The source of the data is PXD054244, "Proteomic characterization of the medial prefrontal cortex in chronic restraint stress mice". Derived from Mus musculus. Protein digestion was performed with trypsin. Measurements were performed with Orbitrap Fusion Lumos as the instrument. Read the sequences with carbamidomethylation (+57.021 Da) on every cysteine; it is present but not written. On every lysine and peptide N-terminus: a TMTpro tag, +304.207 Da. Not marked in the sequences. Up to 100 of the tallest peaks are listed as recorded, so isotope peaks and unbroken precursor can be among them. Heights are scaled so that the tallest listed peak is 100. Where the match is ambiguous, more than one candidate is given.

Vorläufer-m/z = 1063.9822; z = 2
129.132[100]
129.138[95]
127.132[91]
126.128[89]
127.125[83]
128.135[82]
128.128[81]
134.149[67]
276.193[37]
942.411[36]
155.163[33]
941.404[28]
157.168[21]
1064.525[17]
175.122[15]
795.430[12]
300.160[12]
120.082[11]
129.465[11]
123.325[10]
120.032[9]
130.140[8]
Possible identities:
  FLDDFEDCPSMYQR, probability 0.60
Observed mass: 2125.950 Da
Assigned peaks: 175.122 -> y1, 941.404 -> y7, 795.430 -> b4, 120.082 -> imm(F), 126.128 -> reporter ion, 127.125 -> reporter ion, 127.132 -> reporter ion, 128.128 -> reporter ion, 128.135 -> reporter ion, 129.132 -> reporter ion, 129.138 -> reporter ion, 130.140 -> reporter ion, 134.149 -> reporter ion